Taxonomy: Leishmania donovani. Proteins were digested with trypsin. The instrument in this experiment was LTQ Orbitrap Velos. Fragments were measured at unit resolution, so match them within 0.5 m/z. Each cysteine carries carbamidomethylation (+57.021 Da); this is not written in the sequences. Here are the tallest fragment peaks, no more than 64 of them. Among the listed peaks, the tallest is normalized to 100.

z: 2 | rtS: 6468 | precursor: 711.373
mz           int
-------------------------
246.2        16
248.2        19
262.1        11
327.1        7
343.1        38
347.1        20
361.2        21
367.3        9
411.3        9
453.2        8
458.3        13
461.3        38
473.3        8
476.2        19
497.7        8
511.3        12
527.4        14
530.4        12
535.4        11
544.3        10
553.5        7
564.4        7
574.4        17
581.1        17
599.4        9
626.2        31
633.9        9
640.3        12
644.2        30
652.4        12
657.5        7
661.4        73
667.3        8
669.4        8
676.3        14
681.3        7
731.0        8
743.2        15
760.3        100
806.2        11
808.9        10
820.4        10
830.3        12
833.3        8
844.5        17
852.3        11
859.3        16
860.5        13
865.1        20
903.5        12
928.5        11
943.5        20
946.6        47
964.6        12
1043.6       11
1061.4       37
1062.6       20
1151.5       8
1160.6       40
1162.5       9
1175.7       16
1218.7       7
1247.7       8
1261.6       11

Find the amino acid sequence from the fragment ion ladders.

A neutral mass of 1420.731 Da follows from the precursor at m/z 711.373 with charge 2+.

y ions: C-terminus first, starting mass water plus a proton (19.018):
y2 248.2: +229.2 = possibly D + N, or K/Q + T (order not shown)
y3 347.1: +98.9 = V
y4 461.3: +114.2 = N
y5 574.4: +113.1 = L/I
y6 661.4: +87.0 = S
y7 760.3: +98.9 = V
y8 859.3: +99.0 = V
y9 946.6: +87.3 = S
y10 1061.4: +114.8 = D
y11 1160.6: +99.2 = V
y12 1261.6: +101.0 = T
Mass difference, last y ion to MH+: 160.1 = C(+57.02)

b series | from N-terminus | start H+ (1.007):
b2 262.1: +261.1 = possibly C(+57.02) + T, or F + N, or M(+15.99) + N (order not shown)
b3 361.2: +99.1 = V
b4 476.2: +115.0 = D

Reading, N- to C-terminus: CTVDSVVSLNV{229.2} (unresolved stretches are given as masses). L = Leu or Ile.

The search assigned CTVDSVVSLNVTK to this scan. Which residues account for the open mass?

Gap 229.2 -> TK (229.143)
Peptide mass: 1420.723 Da (calculated).

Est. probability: 99%
Assigned peaks:
- 760.3: y7
- 661.4: y6
- 946.6: y9
- 1160.6: y11
- 343.1: b3-18
- 461.3: y4
- 1061.4: y10
- 361.2: b3
- 1062.6: y10 iso1
- 943.5: b9-18
- 347.1: y3
- 476.2: b4
- 248.2: y2
- 581.1: y11^2+
- 574.4: y5
- 859.3: y8
- 458.3: b4-18
- 830.3: b8-18
- 1043.6: y10-18
- 1261.6: y12
- 928.5: y9-18
- 262.1: b2
- 1247.7: a12